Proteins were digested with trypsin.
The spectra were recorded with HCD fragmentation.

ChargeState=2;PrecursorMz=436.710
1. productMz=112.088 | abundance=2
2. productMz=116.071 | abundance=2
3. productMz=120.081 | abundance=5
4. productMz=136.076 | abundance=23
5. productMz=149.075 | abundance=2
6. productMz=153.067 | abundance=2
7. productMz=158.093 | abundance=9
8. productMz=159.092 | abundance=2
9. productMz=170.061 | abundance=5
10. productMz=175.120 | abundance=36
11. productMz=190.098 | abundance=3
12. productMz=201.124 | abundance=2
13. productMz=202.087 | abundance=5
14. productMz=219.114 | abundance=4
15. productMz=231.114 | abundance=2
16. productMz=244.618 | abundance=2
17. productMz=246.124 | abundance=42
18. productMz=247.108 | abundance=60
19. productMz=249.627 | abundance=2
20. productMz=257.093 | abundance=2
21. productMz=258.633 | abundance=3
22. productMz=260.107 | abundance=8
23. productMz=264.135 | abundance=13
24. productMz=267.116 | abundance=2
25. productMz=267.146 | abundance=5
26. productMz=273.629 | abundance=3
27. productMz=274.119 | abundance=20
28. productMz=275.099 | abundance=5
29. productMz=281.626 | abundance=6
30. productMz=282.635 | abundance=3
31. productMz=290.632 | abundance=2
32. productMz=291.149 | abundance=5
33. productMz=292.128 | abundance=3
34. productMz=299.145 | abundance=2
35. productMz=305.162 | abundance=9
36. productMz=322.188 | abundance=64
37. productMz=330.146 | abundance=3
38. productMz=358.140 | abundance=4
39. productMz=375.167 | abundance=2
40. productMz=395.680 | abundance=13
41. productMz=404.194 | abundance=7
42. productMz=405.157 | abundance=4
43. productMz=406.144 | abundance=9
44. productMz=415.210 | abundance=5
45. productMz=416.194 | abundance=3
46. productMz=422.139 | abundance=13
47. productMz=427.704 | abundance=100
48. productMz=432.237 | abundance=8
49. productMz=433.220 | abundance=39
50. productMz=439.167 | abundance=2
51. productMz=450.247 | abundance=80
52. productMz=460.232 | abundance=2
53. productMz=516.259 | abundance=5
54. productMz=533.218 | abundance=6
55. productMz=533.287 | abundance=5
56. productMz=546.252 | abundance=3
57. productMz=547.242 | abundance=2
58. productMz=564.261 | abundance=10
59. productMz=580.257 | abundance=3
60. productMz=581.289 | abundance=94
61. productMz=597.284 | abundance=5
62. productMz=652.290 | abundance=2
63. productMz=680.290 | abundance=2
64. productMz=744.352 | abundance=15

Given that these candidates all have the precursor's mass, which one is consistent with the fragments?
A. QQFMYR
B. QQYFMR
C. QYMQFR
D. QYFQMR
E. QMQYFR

C: QYMQFR. b and y ions with a match: 3 for A, 2 for B, 7 for C, 5 for D and 4 for E.

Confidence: almost certain
Fragment annotation: imm R-NH3 at 112.09, imm F at 120.08, imm Y at 136.08, y1-NH3 at 158.09, y1 at 175.12, internal-MQ at 260.11, a2 at 264.14, b2-H2O at 274.12, y4-NH3^2 at 282.64, y4^2 at 291.15, b2 at 292.13, y2-NH3 at 305.16, y2 at 322.19, b3-H2O at 405.16, b3-NH3 at 406.14, prec-H2O^2 at 427.70, y3-H2O at 432.24, y3-NH3 at 433.22, y3 at 450.25, b4-H2O at 533.22, y4-NH3 at 564.26, y4 at 581.29, b5-H2O at 680.29, y5 at 744.35